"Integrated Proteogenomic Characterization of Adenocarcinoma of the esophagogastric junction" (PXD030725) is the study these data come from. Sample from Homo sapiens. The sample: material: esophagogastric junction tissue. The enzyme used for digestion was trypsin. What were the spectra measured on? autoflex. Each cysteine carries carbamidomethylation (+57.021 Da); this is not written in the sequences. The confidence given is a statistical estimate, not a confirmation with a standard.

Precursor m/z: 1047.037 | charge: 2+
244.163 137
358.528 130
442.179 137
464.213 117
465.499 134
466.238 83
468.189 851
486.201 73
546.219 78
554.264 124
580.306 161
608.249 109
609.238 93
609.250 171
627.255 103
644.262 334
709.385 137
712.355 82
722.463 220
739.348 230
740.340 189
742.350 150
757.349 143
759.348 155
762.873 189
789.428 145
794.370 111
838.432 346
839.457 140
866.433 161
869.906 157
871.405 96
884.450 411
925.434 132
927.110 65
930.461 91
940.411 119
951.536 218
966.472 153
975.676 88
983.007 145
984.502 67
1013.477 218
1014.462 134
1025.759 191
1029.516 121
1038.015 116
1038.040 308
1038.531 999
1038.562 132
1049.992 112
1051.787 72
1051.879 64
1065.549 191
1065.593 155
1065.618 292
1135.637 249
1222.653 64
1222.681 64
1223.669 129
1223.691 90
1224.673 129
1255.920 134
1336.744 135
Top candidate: EPVCSALNSAILETHNLPK, 99%
Monoisotopic mass: 2092.0623 Da | Matched intensity: 47% | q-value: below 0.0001 | Source protein: Ran-binding protein 9 (RANBP9, Q96S59) | Organism: Homo sapiens | Observed mass: 2092.059 Da
What each peak is: y2 (244.163) | THNL internal (466.238) | b4-H2O (468.189) | b4 (486.201) | b6 (644.262) | y6 (709.385) | b7-H2O (739.348) | b7 (757.349) | y7 (838.432) | b8 (871.405) | y16²⁺ (884.450) | b17²⁺ (925.434) | b9-H2O (940.411) | y8 (951.536) | precursor-H2O²⁺ (1038.040) | precursor-NH3²⁺ (1038.531) | y10 (1135.637) | y11 (1222.681) | y11 13C (1223.691) | y12 (1336.744)